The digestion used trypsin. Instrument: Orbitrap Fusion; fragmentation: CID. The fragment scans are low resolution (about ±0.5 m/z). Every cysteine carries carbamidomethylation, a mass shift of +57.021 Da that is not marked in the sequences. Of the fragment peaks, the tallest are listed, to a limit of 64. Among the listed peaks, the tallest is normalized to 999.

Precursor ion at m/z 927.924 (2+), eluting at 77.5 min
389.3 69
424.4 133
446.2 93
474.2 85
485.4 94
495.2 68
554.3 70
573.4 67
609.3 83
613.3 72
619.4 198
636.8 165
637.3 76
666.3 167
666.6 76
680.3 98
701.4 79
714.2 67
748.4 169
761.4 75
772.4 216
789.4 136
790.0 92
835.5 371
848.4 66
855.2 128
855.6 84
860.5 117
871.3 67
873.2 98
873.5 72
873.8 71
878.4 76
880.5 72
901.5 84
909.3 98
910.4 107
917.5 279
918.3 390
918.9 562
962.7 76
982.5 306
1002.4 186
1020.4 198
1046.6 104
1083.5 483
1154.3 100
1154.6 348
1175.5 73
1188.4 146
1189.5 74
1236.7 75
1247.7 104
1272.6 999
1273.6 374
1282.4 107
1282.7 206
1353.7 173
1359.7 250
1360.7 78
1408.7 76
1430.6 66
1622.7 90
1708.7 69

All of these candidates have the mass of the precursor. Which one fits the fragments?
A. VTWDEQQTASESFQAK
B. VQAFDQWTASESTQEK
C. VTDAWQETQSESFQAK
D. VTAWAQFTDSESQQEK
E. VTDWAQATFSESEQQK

Choice E, VTDWAQATFSESEQQK.

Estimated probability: 99%
Peak assignments: 474.2 (a4); 573.4 (b5); 619.4 (y5); 701.4 (b6); 748.4 (y6); 761.4 (y13-H2O^2+); 772.4 (b7); 835.5 (y7); 873.5 (b8); 878.4 (y15^2+); 918.9 (prec-H2O^2+); 982.5 (y8); 1020.4 (b9); 1083.5 (y9); 1154.6 (y10); 1236.7 (b11); 1282.7 (y11); 1353.7 (y12); 1708.7 (b15)